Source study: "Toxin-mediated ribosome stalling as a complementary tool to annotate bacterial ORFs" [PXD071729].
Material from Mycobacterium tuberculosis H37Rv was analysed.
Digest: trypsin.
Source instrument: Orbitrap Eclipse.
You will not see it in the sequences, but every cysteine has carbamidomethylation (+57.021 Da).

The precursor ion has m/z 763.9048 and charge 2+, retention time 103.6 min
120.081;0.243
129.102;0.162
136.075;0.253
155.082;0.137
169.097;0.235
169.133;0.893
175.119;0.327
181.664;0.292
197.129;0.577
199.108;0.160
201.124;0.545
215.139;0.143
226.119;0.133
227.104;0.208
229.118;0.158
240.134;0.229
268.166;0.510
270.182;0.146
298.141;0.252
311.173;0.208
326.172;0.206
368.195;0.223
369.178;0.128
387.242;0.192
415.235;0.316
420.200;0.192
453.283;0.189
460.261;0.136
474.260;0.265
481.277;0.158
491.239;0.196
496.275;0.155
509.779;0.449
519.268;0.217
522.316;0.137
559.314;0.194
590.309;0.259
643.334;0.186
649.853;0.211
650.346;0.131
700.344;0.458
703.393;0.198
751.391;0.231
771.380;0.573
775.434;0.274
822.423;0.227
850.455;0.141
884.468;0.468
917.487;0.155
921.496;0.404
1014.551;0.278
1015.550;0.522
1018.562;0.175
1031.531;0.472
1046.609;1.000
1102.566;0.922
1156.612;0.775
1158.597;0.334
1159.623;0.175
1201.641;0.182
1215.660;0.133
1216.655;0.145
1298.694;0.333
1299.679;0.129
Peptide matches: {"[Acetyl]-SIPENAIAVVGMAGR": "low, 60%", "none of these": "low, 40%"}
Precursor neutral mass: 1525.795 Da
Assignments:
175.12,y1
215.14,a2
491.24,y5
590.31,y6
1018.56,b10-H2O